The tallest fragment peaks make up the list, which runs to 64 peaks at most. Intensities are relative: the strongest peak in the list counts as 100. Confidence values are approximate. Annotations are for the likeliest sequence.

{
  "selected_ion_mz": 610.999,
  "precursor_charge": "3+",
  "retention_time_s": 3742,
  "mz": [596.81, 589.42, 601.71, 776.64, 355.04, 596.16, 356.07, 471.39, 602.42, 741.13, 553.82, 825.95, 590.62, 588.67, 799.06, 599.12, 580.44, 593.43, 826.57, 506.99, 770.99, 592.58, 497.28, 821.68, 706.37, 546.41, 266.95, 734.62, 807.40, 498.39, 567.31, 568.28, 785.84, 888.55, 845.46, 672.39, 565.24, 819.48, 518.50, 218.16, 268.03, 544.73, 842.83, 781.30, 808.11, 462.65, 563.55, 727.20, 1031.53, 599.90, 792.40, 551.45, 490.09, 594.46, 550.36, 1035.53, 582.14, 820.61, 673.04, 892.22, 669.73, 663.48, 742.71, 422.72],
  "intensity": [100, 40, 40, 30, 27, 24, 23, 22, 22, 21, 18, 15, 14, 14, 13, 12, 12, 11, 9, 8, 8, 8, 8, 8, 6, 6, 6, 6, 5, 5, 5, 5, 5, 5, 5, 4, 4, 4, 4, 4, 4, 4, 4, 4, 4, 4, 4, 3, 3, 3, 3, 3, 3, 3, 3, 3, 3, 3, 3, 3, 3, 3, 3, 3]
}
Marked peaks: 218.16 is y2; 706.37 is y6; 819.48 is y7; 580.44 is y10++; 741.13 is y13++; 776.64 is y14++; 825.95 is y15++; 471.39 is b8++; 506.99 is b9++; 563.55 is b10++; 807.40 is b14++
Proposed peptides:
1. (+43.01)-HVAHLARLAITEEEAK (85%)
Elemental formula: C79H131N25O25
Theoretical neutral mass: 1829.9748 Da
Explained intensity: 20%
Protein: Glutamyl-tRNA(Gln) amidotransferase subunit C (gatC, O06492)
Taxon: Bacillus subtilis
Measured neutral mass: 1829.975 Da

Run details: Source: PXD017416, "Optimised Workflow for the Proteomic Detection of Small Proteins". The material is from Bacillus subtilis subsp. subtilis str. 168. Conditions of this sample: strain: 168 trp+; material: cells; extract: Lys-C digest; method: LTQ Orbitrap Elite, CID. Precursors were fragmented using CID. The fragment scans are low resolution (about ±0.5 m/z).